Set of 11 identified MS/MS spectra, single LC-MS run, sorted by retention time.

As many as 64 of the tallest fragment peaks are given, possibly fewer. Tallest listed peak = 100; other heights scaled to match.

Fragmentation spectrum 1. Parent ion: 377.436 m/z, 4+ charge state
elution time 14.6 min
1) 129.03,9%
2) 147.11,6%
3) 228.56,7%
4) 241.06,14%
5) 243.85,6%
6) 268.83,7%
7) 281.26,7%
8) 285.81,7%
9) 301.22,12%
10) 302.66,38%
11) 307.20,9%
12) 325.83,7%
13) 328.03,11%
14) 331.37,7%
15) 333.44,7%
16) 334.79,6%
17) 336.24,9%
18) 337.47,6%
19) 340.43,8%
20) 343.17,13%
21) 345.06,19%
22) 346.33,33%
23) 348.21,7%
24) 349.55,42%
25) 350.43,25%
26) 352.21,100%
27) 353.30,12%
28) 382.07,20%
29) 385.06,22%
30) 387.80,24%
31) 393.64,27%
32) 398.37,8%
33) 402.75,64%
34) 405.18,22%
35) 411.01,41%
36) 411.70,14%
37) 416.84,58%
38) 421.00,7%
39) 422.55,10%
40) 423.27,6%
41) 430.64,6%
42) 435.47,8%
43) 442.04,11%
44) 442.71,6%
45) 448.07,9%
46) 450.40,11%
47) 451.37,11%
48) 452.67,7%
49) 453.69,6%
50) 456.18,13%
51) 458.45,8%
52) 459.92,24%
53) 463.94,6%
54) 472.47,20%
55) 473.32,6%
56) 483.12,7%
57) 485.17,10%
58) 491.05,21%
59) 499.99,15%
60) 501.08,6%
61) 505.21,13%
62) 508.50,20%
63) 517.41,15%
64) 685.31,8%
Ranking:
#1 EESKNDTVDKVDK - 99%
Modified residues: none
Elemental formula: C61H103N17O27
Explained intensity: 35%
Protein: Ral GTPase-activating protein subunit alpha-1 (Ralgapa1, Q6GYP7)
Ion assignments: 129.03 -> y1-H2O+; 147.11 -> y1+; 241.06 -> b2-H2O+; 302.66 -> y5++; 328.03 -> b3-H2O+; 346.33 -> b3+; 352.21 -> y6++ or b6++; 402.75 -> y7++ or b7++; 416.84 -> y11+++; 456.18 -> b4-H2O+; 517.41 -> y9++

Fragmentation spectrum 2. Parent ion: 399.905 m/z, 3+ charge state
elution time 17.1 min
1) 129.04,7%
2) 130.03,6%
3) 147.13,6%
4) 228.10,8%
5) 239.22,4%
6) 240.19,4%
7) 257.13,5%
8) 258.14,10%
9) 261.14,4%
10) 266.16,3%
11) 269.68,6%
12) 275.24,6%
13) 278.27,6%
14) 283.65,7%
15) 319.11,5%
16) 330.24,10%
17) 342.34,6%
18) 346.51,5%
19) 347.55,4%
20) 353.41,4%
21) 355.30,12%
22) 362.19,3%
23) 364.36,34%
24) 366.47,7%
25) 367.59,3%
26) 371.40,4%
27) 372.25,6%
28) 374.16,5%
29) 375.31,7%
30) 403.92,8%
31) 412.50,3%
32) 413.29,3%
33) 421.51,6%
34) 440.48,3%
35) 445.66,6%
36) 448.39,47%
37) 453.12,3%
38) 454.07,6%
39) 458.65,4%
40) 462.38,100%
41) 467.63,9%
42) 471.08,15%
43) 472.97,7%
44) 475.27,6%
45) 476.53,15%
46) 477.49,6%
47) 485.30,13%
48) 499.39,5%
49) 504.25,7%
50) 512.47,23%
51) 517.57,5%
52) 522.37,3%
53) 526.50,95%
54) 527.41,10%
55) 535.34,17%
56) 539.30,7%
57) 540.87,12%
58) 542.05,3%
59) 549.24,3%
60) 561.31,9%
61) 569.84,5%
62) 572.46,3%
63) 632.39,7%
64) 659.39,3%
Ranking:
#1 RRLEATPVQK - 99%
Modified residues: none
Elemental formula: C51H92N18O15
Explained intensity: 47%
Ion assignments: 147.13 -> y1+; 258.14 -> y2-NH3+; 275.24 -> y2+; 355.30 -> b6-H2O++; 364.36 -> b6++; 374.16 -> y3+; 403.92 -> b7-H2O++; 462.38 -> b8++; 471.08 -> y4+; 512.47 -> y9-H2O++; 526.50 -> b9++; 572.46 -> y5+

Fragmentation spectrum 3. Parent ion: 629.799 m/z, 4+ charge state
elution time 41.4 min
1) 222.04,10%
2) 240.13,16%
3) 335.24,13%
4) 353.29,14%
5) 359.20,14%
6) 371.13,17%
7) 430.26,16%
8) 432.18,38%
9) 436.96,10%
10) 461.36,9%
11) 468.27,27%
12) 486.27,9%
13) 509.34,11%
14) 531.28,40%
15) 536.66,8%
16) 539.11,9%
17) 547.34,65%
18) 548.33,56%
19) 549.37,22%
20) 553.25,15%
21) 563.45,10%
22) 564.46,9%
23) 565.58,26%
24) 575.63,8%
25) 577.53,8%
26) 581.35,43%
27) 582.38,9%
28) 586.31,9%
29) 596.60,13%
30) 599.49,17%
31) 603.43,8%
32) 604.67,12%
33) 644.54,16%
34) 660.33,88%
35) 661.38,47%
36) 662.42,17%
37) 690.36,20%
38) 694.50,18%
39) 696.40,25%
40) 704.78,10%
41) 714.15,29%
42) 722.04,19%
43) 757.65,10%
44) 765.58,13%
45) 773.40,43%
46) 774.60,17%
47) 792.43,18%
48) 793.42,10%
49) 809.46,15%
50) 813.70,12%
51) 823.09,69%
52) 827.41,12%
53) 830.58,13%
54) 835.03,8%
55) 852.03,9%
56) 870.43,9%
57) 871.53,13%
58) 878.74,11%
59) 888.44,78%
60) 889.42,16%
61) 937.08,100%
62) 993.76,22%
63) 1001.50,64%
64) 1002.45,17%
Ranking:
#1 DGGSHIDSTVSPHPQEPMLTASPR - 90%
Modified residues: none
Elemental formula: C105H166N32O38S
Explained intensity: 30%
Protein: Carboxyl-terminal PDZ ligand of neuronal nitric oxide synthase protein (Nos1ap, Q9D3A8)
Ion assignments: 359.20 -> y3+; 430.26 -> y4+; 531.28 -> y5+; 581.35 -> b17+++; 644.54 -> y6+; 694.50 -> b14++; 823.09 -> b16++; 870.43 -> b9+; 871.53 -> b17++; 937.08 -> b18++; 993.76 -> b19++; 1001.50 -> y9+; 1002.45 -> y9+ M+1

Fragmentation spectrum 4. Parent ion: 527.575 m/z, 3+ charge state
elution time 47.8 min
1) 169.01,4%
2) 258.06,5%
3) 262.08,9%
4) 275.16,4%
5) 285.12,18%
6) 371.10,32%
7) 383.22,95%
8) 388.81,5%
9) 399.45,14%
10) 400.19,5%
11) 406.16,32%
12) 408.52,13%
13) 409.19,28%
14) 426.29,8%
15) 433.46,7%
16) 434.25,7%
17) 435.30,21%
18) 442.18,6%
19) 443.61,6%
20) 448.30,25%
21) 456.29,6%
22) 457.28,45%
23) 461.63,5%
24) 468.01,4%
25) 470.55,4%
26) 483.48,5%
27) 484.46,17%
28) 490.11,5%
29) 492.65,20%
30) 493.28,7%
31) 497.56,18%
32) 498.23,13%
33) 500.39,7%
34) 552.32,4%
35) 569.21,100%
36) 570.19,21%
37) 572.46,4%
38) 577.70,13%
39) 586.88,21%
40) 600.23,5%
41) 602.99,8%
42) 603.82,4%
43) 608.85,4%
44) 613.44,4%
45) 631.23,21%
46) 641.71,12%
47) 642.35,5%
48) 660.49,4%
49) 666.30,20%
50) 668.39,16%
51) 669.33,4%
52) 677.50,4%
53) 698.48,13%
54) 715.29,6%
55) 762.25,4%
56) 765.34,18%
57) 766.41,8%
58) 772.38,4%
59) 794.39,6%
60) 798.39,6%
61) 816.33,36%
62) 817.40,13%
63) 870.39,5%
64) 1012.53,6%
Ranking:
#1 SFHVEDTPVC(cam)FSR - 99%
Modified residues: carbamidomethylation on C10
Elemental formula: C69H101N19O22S
Explained intensity: 56%
Ion assignments: 262.08 -> y2+; 285.12 -> y4++; 383.22 -> y6++; 408.52 -> b7++; 409.19 -> y3+; 448.30 -> b8-H2O++; 457.28 -> b8++; 569.21 -> y4+; 570.19 -> y4+ M+1; 577.70 -> b10-H2O++; 586.88 -> b10++; 600.23 -> b5+; 660.49 -> b11++; 668.39 -> y5+; 669.33 -> y5+ M+1; 715.29 -> b6+; 765.34 -> y6+; 766.41 -> y6+ M+1; 816.33 -> b7+; 817.40 -> b7+ M+1; 1012.53 -> b9+

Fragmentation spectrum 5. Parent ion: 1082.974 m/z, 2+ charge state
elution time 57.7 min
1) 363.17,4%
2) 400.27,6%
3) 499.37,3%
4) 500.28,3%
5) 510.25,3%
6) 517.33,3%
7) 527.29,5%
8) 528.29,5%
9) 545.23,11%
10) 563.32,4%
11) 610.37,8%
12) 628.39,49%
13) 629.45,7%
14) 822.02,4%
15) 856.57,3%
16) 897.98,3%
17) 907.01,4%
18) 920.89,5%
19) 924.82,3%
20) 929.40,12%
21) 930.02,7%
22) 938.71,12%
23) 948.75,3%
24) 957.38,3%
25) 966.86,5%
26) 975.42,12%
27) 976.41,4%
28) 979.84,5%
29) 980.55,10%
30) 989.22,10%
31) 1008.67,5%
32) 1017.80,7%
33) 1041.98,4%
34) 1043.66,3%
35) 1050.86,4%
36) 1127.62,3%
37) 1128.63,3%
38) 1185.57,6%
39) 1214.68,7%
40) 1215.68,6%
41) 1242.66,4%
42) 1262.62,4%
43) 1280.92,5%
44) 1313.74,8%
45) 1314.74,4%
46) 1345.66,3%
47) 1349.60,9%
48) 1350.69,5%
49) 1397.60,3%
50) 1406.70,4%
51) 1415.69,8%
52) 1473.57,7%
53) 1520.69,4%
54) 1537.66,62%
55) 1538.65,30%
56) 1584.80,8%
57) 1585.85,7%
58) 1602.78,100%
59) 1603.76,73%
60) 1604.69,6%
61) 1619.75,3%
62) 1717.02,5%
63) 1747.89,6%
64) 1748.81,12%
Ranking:
#1 SM(ox)QSIPC(cam)MSHSSGMPLGATGL - 98%
Modified residues: oxidation on M2 and carbamidomethylation on C7
Elemental formula: C87H145N25O31S4
Explained intensity: 70%
Ion assignments: 363.17 -> b3+; 400.27 -> y5-H2O+; 545.23 -> b5-H2O+; 563.32 -> b5+; 610.37 -> y7-H2O+; 628.39 -> y7+; 629.45 -> y7+ M+1; 929.40 -> b18-H2O++; 938.71 -> b18++; 989.22 -> b19++; 1127.62 -> y12+; 1214.68 -> y13+; 1215.68 -> y13+ M+1; 1262.62 -> b11+; 1345.66 -> y14+; 1349.60 -> b12+; 1350.69 -> b12+ M+1; 1406.70 -> b13+; 1520.69 -> b14-NH3+; 1537.66 -> b14+; 1538.65 -> b14+ M+1; 1584.80 -> y16-H2O+; 1585.85 -> y16-H2O+ M+1; 1602.78 -> y16+; 1603.76 -> y16+ M+1; 1747.89 -> b16+

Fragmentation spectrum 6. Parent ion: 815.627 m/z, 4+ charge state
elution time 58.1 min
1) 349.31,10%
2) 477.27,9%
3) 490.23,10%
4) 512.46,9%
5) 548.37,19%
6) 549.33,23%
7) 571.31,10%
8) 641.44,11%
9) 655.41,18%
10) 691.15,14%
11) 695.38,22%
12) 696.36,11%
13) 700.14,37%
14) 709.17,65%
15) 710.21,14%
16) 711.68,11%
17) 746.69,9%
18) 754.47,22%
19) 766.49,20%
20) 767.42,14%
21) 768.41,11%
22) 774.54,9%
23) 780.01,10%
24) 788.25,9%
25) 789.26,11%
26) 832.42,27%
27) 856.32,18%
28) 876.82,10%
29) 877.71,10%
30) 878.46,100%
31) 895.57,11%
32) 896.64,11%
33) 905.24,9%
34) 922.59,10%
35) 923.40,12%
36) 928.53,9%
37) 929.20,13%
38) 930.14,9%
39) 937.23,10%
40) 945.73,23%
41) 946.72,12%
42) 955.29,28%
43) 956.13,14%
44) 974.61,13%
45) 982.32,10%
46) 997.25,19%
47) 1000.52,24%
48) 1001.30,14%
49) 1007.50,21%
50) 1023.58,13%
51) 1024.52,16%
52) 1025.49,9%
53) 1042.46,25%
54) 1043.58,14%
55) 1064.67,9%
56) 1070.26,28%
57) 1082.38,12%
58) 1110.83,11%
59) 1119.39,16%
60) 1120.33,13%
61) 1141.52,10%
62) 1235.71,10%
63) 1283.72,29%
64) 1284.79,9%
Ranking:
#1 SASAC(cam)PTPTHTPQDSLTGVGGDVQEAFAQSSR - 90%
Modified residues: carbamidomethylation on C5
Elemental formula: C134H211N41O52S
Explained intensity: 28%
Protein: Dystrobrevin alpha (Dtna, Q9D2N4)
Ion assignments: 349.31 -> y3+; 477.27 -> y4+ or b5+; 512.46 -> y9++; 548.37 -> y5+; 695.38 -> y6+; 696.36 -> y6+ M+1; 754.47 -> b8-H2O+ or y15++; 766.49 -> y7+; 878.46 -> y8-NH3+; 895.57 -> y8+; 905.24 -> y18++; 955.29 -> b19++; 1023.58 -> y9+; 1119.39 -> b23++

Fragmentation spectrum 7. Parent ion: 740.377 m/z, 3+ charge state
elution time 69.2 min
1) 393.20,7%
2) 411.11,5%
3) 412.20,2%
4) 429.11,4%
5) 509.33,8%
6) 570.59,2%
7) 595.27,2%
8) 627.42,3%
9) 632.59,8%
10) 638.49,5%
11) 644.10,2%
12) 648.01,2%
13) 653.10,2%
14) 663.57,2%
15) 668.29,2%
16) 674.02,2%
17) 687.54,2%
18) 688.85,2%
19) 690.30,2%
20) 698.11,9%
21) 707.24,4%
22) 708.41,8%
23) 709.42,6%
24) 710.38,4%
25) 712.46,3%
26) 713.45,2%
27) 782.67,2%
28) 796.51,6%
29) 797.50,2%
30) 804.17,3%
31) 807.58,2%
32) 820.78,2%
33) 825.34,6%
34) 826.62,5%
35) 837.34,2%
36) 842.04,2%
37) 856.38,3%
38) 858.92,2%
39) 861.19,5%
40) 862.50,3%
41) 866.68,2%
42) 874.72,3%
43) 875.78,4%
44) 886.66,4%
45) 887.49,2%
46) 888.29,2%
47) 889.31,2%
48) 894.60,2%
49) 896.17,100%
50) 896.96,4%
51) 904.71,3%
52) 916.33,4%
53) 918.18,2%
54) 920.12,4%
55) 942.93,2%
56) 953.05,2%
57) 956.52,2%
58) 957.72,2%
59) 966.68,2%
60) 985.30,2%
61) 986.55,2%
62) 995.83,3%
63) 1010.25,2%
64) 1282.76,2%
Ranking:
#1 (pyro)-QSTEPSIVMPSIGLSAEPPAPK - 90%
Modified residues: cyclisation to pyroglutamate on the N-terminus
Elemental formula: C98H159N23O33S
Explained intensity: 59%
Protein: Microtubule-associated protein 2 (Map2, P20357)
Ion assignments: 411.11 -> b4-H2O+; 429.11 -> b4+; 509.33 -> y5+; 595.27 -> b6-H2O+; 627.42 -> b12++; 632.59 -> y13++; 638.49 -> y6+; 698.11 -> y14++; 708.41 -> b7-H2O+; 712.46 -> b14++; 796.51 -> y8+; 797.50 -> y8+ M+1; 804.17 -> y16++; 825.34 -> b8+; 896.17 -> y18++; 904.71 -> b18++; 966.68 -> y10+

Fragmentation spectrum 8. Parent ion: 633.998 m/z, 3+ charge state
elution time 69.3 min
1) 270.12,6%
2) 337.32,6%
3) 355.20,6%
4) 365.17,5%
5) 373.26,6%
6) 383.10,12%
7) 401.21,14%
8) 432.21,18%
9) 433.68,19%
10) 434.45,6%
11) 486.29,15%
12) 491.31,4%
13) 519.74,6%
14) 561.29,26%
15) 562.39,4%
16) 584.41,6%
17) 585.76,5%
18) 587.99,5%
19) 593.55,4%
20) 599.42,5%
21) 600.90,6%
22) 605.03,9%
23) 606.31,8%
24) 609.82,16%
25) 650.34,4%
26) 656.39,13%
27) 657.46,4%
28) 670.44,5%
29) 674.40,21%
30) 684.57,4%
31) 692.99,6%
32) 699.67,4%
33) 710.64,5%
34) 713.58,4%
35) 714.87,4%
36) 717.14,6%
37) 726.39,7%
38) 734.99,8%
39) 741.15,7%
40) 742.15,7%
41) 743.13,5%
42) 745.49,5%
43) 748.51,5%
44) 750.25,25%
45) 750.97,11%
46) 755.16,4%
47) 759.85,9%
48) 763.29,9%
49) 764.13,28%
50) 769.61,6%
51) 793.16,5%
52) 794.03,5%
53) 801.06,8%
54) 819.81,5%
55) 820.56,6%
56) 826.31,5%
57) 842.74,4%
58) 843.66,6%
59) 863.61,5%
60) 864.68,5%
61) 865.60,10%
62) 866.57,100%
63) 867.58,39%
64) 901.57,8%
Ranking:
#1 AVETPPMSSVNLLEGLSR - 90%
Modified residues: none
Elemental formula: C81H138N22O28S
Explained intensity: 29%
Ion assignments: 401.21 -> b4+; 432.21 -> y4+; 561.29 -> y5+; 562.39 -> y5+ M+1; 587.99 -> y11++; 605.03 -> b12-H2O++; 656.39 -> y6-H2O+; 674.40 -> y6+; 726.39 -> b7+; 734.99 -> b14++; 750.25 -> y14++; 763.29 -> b15++; 801.06 -> y15++; 865.60 -> y16++; 901.57 -> y8+

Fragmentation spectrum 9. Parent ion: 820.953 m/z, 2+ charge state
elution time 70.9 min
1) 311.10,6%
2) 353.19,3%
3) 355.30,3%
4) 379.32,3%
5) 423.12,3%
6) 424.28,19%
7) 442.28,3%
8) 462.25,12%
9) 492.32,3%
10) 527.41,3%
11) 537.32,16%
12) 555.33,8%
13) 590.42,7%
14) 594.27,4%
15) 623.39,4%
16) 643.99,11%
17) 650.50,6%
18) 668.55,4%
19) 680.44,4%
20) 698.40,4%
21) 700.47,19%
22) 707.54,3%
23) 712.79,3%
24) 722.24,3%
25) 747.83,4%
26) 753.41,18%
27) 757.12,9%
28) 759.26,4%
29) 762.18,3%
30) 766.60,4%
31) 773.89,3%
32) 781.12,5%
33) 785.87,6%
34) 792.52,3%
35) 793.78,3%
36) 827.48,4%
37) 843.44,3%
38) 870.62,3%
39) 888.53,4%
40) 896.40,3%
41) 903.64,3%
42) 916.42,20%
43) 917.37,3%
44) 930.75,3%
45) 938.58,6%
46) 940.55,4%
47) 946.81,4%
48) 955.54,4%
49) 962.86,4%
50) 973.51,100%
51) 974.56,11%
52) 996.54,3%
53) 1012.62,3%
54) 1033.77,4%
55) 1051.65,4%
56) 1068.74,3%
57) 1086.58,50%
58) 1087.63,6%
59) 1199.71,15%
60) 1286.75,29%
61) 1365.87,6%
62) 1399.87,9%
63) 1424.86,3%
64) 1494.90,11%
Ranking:
#1 GAILSLLGYYKWEK - 99%
Modified residues: none
Elemental formula: C80H121N17O20
Explained intensity: 77%
Ion assignments: 355.30 -> b4+; 424.28 -> b5-H2O+; 442.28 -> b5+; 462.25 -> y3+; 527.41 -> a6+; 537.32 -> b6-H2O+; 555.33 -> b6+; 590.42 -> y4+; 643.99 -> y10++; 650.50 -> b7-H2O+; 668.55 -> b7+; 700.47 -> y11++; 707.54 -> b8-H2O+; 753.41 -> y5+; 757.12 -> y12++; 792.52 -> y13++; 870.62 -> b9-H2O+; 888.53 -> b9+; 916.42 -> y6+; 917.37 -> y6+ M+1; 955.54 -> y7-H2O+; 973.51 -> y7+; 974.56 -> y7+ M+1; 1051.65 -> b10+; 1086.58 -> y8+; 1087.63 -> y8+ M+1; 1199.71 -> y9+; 1286.75 -> y10+; 1365.87 -> b12+; 1399.87 -> y11+; 1494.90 -> b13+ or y12-H2O+

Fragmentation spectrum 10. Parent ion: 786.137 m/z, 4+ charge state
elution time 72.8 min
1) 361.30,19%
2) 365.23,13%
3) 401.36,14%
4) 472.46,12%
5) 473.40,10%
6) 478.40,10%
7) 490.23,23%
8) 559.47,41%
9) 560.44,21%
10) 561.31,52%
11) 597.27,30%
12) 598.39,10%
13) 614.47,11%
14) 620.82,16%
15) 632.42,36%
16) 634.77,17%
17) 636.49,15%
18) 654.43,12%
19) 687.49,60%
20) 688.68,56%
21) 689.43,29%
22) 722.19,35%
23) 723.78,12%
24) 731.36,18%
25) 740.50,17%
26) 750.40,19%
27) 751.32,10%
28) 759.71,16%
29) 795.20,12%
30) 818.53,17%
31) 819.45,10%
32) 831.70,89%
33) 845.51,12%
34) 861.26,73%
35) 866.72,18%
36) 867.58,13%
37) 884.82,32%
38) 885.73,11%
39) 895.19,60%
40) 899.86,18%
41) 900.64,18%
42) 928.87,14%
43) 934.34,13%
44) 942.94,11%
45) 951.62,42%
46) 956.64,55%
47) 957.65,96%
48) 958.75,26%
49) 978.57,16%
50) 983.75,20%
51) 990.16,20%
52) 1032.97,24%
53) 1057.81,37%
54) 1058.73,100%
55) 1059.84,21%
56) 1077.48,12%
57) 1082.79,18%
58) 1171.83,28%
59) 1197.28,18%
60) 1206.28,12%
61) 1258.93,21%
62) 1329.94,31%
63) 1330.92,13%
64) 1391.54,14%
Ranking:
#1 VVNAPIFHVNADDPEAVIYVC(cam)SVAAEWR - 90%
Modified residues: carbamidomethylation on C21
Elemental formula: C142H213N37O42S
Explained intensity: 25%
Ion assignments: 361.30 -> y2+; 490.23 -> y3+; 561.31 -> y4+; 620.82 -> y10++; 632.42 -> y5+; 731.36 -> y6+; 818.53 -> y7+; 819.45 -> y7+ M+1; 845.51 -> b16++; 895.19 -> b17++; 951.62 -> b18++; 978.57 -> y8+; 1032.97 -> b19++; 1077.48 -> y9+; 1082.79 -> b20++; 1197.28 -> b22-H2O++; 1206.28 -> b22++; 1391.54 -> b26++

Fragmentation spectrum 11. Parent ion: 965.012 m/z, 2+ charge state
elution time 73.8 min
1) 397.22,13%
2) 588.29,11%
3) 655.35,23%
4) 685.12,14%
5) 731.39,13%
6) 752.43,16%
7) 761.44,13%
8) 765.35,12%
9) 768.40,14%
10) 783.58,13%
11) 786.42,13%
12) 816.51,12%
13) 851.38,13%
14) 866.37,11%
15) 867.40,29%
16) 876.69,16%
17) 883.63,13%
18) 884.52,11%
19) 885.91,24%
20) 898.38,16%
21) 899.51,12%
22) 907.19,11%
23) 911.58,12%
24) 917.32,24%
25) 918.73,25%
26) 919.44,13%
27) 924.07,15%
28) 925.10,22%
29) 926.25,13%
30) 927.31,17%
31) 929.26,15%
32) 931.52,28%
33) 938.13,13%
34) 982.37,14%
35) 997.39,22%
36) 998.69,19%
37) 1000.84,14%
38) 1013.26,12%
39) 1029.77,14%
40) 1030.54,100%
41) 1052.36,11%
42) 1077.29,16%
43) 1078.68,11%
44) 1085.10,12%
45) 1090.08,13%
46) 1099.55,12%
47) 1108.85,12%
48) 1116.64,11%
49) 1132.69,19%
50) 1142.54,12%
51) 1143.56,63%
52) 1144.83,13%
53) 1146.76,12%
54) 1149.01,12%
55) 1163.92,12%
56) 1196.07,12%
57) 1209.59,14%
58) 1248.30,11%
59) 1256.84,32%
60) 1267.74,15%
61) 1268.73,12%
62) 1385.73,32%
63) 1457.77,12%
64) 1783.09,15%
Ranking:
#1 TVDDLEIIYDELLHIK - 99%
Modified residues: none
Elemental formula: C88H141N19O29
Explained intensity: 30%
Protein: Rap guanine nucleotide exchange factor 4 (Rapgef4, Q9EQZ6)
Ion assignments: 397.22 -> y3+; 655.35 -> b6-H2O+; 752.43 -> y6+; 768.40 -> b7-H2O+; 786.42 -> b7+; 867.40 -> y7+; 1030.54 -> y8+; 1143.56 -> y9+; 1256.84 -> y10+; 1385.73 -> y11+

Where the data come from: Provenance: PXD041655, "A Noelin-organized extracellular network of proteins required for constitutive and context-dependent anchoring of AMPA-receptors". Species in the dataset: Mus musculus and Rattus norvegicus. The study asks how secreted Noelin (olfactomedin) proteins organize an extracellular network that anchors AMPA-type glutamate receptors. Solubilized brain membrane fractions from wild-type and Noelin knockout mice were affinity-purified with antibodies against Noelin-1, a His tag or the AMPA receptor subunits GluA1-4, and the co-purified proteins were identified by mass spectrometry. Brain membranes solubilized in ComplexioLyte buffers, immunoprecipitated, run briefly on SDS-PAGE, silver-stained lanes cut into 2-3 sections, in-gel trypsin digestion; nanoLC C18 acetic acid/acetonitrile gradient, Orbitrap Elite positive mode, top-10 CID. Sample conditions: method: Orbitrap Elite, nanoLC-MS/MS, CID top-10, positive; genotype: wild type; treatment: affinity purification with anti-GluA1-4 antibody mix. Peptides were generated by digestion with trypsin. Precursor fragmentation: CID. Fragment masses are of low resolution, good to about 0.5 m/z.